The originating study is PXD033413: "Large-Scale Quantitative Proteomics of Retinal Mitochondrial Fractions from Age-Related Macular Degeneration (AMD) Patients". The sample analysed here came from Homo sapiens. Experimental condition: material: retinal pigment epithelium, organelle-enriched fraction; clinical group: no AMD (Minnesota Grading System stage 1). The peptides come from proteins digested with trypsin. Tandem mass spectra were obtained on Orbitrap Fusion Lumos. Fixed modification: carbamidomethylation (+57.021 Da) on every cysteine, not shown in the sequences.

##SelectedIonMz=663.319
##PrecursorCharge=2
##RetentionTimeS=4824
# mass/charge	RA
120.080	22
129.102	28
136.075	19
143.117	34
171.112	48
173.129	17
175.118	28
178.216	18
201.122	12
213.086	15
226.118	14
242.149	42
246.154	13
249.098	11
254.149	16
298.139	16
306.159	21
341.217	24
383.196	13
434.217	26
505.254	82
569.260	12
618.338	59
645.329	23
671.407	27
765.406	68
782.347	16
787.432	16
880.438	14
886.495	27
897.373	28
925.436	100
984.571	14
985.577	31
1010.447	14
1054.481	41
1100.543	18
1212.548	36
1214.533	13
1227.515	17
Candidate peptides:
1. LGTECFLAQMR: 0.99
Modifications: only the fixed ones | Theoretical neutral mass: 1324.6268 Da | Matched intensity: 55%
What each peak is: 925.436 = y_7, 505.254 = y_4, 765.406 = y_6, 618.338 = y_5, 171.112 = b_2, 1054.481 = y_8, 1212.548 = y_10, 143.117 = a_2, 175.118 = y_1, 434.217 = y_3, 120.080 = imm. F, 306.159 = y_2, 254.149 = b_3-H2O, 383.196 = b_4-H2O, 569.260 = y_9-H2O(2+)